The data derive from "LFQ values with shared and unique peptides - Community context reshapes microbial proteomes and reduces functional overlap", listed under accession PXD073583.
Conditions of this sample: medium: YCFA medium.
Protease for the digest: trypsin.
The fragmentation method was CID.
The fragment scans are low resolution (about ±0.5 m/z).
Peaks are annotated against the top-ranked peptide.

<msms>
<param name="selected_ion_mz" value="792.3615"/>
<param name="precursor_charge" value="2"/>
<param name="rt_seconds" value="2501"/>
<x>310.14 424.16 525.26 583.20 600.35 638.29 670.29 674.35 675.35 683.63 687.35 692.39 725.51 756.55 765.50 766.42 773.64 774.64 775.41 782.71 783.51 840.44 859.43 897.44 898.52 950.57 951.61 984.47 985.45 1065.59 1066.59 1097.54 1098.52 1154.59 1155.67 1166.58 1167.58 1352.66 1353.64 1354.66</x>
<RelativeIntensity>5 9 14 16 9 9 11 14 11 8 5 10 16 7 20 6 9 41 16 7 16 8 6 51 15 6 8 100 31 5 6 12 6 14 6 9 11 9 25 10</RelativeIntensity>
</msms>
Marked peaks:
| m/z | ion |
|---|---|
| 310.14 | y2 |
| 424.16 | y3 |
| 525.26 | y4 |
| 583.20 | b6-NH3 |
| 600.35 | b6 |
| 638.29 | y5 |
| 670.29 | b7-NH3 |
| 687.35 | b7 |
| 692.39 | y13 2+ |
| 725.51 | y6 |
| 783.51 | p-H2O 2+ |
| 840.44 | y7 |
| 859.43 | b9 |
| 897.44 | y8 |
| 898.52 | y8 13C |
| 984.47 | y9 |
| 985.45 | y9 13C |
| 1097.54 | y10 |
| 1098.52 | y10 13C |
| 1154.59 | y11 |
| 1155.67 | y11 13C |
ID: AEDNGLSGDSLTNYK
Probability: 0.99
Could also be: none in contention
Formula: C65H102N18O28
Explained intensity: 62%
Cleavages seen: 11 of 14
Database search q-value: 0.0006
Taxon: Butyrivibrio fibrisolvens
Precursor neutral mass: 1582.708 Da